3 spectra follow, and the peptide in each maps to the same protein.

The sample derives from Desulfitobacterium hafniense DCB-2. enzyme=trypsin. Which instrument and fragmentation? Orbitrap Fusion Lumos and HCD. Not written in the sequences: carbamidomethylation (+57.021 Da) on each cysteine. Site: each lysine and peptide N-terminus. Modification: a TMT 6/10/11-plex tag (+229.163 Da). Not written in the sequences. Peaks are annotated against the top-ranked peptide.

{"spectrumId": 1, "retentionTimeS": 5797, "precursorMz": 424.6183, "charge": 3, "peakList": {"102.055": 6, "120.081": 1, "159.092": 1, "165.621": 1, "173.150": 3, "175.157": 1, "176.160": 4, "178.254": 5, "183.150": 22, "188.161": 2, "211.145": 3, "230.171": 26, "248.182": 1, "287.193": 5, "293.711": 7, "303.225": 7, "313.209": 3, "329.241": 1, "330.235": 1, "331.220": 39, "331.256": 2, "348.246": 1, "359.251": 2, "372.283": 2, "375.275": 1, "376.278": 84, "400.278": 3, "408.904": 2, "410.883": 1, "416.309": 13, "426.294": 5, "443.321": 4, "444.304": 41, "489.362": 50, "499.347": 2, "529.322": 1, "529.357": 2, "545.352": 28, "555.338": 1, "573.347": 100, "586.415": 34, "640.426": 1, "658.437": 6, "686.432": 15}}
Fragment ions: [(376.278, "y1"), (489.362, "y2"), (586.415, "y3"), (293.711, "y3++"), (331.220, "b1"), (444.304, "b2"), (573.347, "b3"), (686.432, "b4"), (359.251, "y1-NH3"), (426.294, "b2-H2O"), (555.338, "b3-H2O"), (303.225, "a1"), (416.309, "a2"), (545.352, "a3"), (658.437, "a4"), (183.150, "internal LP-CO"), (211.145, "internal LP"), (102.055, "immonium E"), (230.171, "whole tag")]
Possible peptides: {"TIELPIK": 0.95}

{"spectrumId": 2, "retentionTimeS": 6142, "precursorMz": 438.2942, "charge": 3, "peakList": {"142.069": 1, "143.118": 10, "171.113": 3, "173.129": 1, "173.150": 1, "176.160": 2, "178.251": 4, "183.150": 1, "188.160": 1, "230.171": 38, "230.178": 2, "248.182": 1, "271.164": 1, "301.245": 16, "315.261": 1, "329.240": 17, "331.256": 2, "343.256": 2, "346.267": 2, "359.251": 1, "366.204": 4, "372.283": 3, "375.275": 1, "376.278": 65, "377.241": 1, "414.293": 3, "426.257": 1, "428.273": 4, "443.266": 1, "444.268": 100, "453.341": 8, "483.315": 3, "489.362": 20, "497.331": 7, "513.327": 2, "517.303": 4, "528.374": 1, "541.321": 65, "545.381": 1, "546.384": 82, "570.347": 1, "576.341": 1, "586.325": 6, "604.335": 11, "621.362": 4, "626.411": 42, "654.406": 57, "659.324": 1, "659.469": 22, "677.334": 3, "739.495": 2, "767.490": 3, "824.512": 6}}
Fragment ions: [(376.278, "y1"), (489.362, "y2"), (546.384, "y3"), (659.469, "y4"), (329.240, "b1"), (444.268, "b2"), (541.321, "b3"), (654.406, "b4"), (767.490, "b5"), (824.512, "b6"), (359.251, "y1-NH3"), (528.374, "y3-H2O"), (426.257, "b2-H2O"), (301.245, "a1"), (513.327, "a3"), (626.411, "a4"), (739.495, "a5"), (143.118, "internal LG-CO"), (171.113, "internal LG"), (230.171, "whole tag")]
Possible peptides: {"VDPLLGLK": 0.99}

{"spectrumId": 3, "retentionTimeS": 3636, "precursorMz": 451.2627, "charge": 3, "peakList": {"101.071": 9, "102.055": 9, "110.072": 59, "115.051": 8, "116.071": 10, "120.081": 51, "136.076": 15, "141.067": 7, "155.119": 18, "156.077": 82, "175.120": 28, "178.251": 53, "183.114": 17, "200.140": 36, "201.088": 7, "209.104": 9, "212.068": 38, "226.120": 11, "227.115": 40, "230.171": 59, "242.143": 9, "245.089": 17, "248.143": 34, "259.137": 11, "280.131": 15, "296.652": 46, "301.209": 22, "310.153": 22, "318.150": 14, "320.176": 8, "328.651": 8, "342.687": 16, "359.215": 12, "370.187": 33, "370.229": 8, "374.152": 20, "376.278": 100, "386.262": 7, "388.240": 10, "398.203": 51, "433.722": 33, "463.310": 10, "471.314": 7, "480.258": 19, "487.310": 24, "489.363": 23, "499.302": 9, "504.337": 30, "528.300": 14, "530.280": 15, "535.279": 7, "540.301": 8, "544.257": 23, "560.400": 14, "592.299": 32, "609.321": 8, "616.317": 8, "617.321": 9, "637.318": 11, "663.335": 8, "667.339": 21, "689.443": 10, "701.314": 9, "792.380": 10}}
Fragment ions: [(376.278, "y1"), (489.363, "y2"), (560.400, "y3"), (689.443, "y4"), (301.209, "b1"), (388.240, "b2"), (535.279, "b3"), (592.299, "b4"), (663.335, "b5"), (792.380, "b6"), (370.229, "b2-H2O"), (528.300, "b4-CH4SO"), (102.055, "immonium E"), (230.171, "whole tag")]
Possible peptides: {"ASM(ox)GAEAIK": 0.99}

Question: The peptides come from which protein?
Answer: DNA-directed RNA polymerase subunit beta' (rpoC, Q250N9).

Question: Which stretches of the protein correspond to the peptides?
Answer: ASMGAEAIK (174-182), TIELPIK (720-726), VDPLLGLK (1115-1122).

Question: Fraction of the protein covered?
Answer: Coverage = 24/1161 residues = 2%.